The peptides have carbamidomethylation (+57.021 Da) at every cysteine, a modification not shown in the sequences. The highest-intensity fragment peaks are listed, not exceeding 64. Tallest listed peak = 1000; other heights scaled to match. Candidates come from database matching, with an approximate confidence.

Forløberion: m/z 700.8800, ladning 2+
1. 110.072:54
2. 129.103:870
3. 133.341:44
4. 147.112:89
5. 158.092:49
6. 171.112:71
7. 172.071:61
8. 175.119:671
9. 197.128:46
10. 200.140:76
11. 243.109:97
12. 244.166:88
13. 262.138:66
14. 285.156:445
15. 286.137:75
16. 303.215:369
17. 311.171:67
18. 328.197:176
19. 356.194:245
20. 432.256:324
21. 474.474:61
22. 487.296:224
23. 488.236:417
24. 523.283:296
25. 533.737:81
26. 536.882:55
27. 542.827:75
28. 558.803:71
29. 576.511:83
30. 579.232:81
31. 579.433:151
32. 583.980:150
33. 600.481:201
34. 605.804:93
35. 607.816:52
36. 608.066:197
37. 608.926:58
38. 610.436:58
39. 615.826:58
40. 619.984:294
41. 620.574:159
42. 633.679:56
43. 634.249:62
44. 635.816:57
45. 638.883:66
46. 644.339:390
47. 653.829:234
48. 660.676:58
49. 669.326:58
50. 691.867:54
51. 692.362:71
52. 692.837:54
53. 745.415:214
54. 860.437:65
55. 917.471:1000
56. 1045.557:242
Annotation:
175.12 → y1
303.22 → y2
432.26 → y3
745.42 → y6
860.44 → y7
917.47 → y8
1045.56 → y9
523.28 → y9++
558.80 → y10++
615.83 → y11++
644.34 → y12++
171.11 → b2
285.16 → b3
356.19 → b4
158.09 → y1-NH3
635.82 → y12-NH3++
328.20 → a4
691.87 → p-H2O++
692.36 → p-NH3++
172.07 → internal-GN
200.14 → internal-AK
243.11 → internal-GNA
Peptide call: IGNAKGDEALEKR (0.99)
Modified residues: none
Elemental formula: C58H101N19O21
Calculated monoisotopic mass: 1399.7419 Da
Matched intensity: 53%
Protein: Phosphoserine aminotransferase (Psat1, Q99K85)
Organism: Mus musculus
Precursor neutral mass: 1399.745 Da
Order not shown by the fragments: E8-L10

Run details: Origin (species): Mus musculus. Proteins were cut into peptides with trypsin. What were the spectra measured on? Q Exactive.